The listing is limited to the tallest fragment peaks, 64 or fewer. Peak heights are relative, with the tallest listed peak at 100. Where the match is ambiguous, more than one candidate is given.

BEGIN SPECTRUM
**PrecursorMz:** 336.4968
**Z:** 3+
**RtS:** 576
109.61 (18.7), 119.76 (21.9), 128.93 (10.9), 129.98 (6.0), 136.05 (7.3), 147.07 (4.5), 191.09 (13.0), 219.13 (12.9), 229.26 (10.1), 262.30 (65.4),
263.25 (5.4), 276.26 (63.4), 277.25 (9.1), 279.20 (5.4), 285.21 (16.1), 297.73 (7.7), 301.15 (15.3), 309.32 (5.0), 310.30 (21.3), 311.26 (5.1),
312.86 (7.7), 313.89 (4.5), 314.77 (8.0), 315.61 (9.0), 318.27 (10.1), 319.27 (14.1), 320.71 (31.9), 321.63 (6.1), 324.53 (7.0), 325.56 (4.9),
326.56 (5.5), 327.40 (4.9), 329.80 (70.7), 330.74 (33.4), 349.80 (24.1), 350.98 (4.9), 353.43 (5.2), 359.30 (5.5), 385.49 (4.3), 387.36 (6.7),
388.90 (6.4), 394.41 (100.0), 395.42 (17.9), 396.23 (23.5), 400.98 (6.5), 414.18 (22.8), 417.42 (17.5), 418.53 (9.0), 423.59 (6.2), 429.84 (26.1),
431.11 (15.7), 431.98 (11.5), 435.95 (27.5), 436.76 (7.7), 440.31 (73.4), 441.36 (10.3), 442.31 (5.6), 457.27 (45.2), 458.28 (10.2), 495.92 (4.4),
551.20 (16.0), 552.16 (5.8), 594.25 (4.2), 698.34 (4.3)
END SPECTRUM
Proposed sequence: HFEHFYK
Confidence: 99%
PTMs: none; Chemical formula: C50H62N12O11; Theoretical neutral mass: 1006.4661 Da; Precursor mass error: +2.4 ppm; Matched intensity: 31%; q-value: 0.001; Source protein: U2_splicing_auxiliary_factor_-_putative (LINF_030006700, A0A6L0WH06); Residues: 68-74; Measured neutral mass: 1006.469 Da; Order taken from the database: none
What each peak is: Y immonium = 136.05; y1 = 147.07; y3++ = 229.26; b4++ = 276.26; b2 = 285.21; y4++ = 297.73; y2 = 310.30; b5++ = 349.80; b3-H2O = 396.23; b3 = 414.18; b6++ = 431.11; y6++ = 435.95; y3 = 457.27; y3 iso1 = 458.28; b4 = 551.20; b4 iso1 = 552.16; y4 = 594.25; b5 = 698.34

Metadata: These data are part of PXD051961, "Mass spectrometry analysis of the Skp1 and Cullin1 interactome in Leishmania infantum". Sample from Leishmania infantum. Experimental condition: material: promastigote cells; genotype: 3xmyc-mCherry::CUL1 tagged; treatment: anti-myc pull-down, bait CUL1; extract: anti-myc immunoprecipitate, on-bead tryptic digest. Proteolytic enzyme: trypsin. Recorded with CID fragmentation (instrument: LTQ Orbitrap Velos). Fragment tolerance: 0.5 m/z.